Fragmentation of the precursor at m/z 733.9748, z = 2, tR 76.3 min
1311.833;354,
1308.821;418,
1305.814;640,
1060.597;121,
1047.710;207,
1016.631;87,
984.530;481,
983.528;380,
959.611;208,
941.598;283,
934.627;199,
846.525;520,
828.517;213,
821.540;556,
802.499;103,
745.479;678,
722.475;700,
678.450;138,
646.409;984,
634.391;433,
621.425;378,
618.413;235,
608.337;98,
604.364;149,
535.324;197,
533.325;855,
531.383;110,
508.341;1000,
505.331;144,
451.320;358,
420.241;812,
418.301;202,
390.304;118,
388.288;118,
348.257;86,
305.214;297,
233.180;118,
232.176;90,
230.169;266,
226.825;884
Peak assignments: 451.320 -> y1, 508.341 -> y2, 621.425 -> y3, 722.475 -> y4, 821.540 -> y5, 934.627 -> y6, 1047.710 -> y7, 420.241 -> b1, 533.325 -> b2, 646.409 -> b3, 745.479 -> b4, 846.525 -> b5, 959.611 -> b6, 1016.631 -> b7, 828.517 -> b5-H2O, 941.598 -> b6-H2O, 505.331 -> a2, 618.413 -> a3, 305.214 -> cleaved tag
Matches: {"[+304.2071]-DLIVTIGK[+304.2071]": 0.99}
Mods: a TMTpro tag on the N-terminus and a TMTpro tag on K8
Precursor mass error: -1.0 ppm
Matched intensity: 61%
Bond coverage: 7 of 7
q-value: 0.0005
Stretches of unproven order: none

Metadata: Proteolysis was carried out with trypsin. The data come from Orbitrap Fusion Lumos.